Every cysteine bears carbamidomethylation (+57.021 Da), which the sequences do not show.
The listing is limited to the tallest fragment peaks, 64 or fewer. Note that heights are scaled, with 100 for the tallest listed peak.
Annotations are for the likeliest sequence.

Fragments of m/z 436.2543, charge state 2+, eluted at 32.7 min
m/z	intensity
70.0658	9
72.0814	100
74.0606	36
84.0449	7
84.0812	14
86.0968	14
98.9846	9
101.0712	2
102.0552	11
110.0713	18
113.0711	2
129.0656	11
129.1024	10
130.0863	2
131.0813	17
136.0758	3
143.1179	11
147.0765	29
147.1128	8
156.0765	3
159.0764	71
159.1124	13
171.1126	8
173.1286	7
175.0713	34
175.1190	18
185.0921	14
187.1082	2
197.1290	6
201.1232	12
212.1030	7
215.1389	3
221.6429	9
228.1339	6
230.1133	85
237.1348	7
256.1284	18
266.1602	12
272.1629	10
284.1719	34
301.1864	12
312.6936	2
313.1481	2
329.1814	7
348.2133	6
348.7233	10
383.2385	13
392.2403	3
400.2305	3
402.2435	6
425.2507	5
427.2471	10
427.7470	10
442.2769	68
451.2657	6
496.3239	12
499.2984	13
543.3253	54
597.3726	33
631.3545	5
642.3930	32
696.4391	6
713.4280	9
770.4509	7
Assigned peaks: y1 +R 175.12, y4 +PVA 442.28, y4²⁺ 221.64, y5 +T 543.33, y5²⁺ 272.16, y6 +V 642.39, y7 +A 713.43, y8 +G 770.45, b2 +TG 159.08, b3 +A 230.11, b4 +V 329.18, y4-NH3 425.25, y6-H2O²⁺ 312.69, y7-H2O²⁺ 348.21, b3-H2O 212.10, a1 74.06, a2 131.08, a4 301.19, prec-H2O²⁺ 427.25, int. GA-CO 101.07, int. GA 129.07, int. AV-CO 143.12, int. AV 171.11, int. VT-CO 173.13, int. PV 197.13, int. VT 201.12, int. GAV 228.13, immonium P 70.07, immonium V 72.08, prec-H2O²⁺+i 427.75
Proposed peptide: TGAVTPVAR, confident
Mods: none; Calculated mass: 870.4923 Da; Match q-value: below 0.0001; From protein: DNA ligase (ligA, Q9I3I4); Position in protein: 346-354; Organism: Pseudomonas aeruginosa; Precursor neutral mass: 870.494 Da
Likely co-fragmented peptide: SSVTLVHK (2+), giving y1 147.11, b2 175.07, y2 284.17, y3 383.24, y4 496.32, y5 597.37, y6 696.44

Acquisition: Species: Pseudomonas aeruginosa PAO1. Conditions of this sample: strain: PAO1; material: cell lysate; medium: iron-starvation medium. For digestion, trypsin was used. Spectra were acquired on Q Exactive.